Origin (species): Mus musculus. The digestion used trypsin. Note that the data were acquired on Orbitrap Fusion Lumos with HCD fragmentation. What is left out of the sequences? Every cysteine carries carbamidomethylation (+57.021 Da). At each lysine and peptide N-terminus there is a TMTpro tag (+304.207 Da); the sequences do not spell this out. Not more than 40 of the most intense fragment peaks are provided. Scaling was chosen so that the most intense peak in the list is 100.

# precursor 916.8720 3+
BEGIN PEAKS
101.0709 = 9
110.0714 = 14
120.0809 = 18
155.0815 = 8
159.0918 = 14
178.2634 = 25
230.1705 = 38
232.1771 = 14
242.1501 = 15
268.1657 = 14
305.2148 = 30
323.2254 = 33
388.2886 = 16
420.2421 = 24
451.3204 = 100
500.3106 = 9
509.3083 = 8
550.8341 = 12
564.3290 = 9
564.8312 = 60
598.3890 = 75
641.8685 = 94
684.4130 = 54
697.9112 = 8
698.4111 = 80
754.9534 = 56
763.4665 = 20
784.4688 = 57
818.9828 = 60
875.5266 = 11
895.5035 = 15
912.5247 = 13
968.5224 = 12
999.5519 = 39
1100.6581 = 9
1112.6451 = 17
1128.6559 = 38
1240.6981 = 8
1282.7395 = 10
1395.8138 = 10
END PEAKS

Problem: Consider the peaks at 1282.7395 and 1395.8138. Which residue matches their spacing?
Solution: The gap amounts to 113.0743; the matching residue is leucine or isoleucine (L/I) at residue mass 113.0841.

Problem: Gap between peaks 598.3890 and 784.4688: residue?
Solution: Observed difference: 186.0798. Matching residue: tryptophan (W). Residue mass: 186.0793.

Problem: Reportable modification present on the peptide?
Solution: No, there is none to report.

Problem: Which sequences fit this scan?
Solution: DKFEPGILQLSQWFK, probability 99%

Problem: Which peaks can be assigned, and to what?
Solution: immonium Q = 101.0709 | immonium F = 120.0809 | PG internal = 155.0815 | immonium W = 159.0918 | LQ internal = 242.1501 | PGI internal = 268.1657 | whole tag = 305.2148 | b1 = 420.2421 | y1 = 451.3204 | b3^2 = 500.3106 | PGILQ internal = 509.3083 | b4^2 = 564.8312 | y2 = 598.3890 | b6^2 = 641.8685 | b7^2 = 698.4111 | b8^2 = 754.9534 | y3 = 784.4688 | b9^2 = 818.9828 | b10^2 = 875.5266 | y4-NH3 = 895.5035 | y4 = 912.5247 | y5 = 999.5519 | a4 = 1100.6581 | y6 = 1112.6451 | b4 = 1128.6559 | y7 = 1240.6981 | b6 = 1282.7395 | b7 = 1395.8138

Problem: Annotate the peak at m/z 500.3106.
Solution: m/z 500.3106 = b3^2; the first 3 residues (DKF), charge 2+.

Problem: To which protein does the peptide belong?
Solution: Prostaglandin reductase 2 (Ptgr2, Q8VDQ1), residues 294 to 308.

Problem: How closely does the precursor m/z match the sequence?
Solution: Calculated m/z 916.8683 implies an error of +4.0 ppm.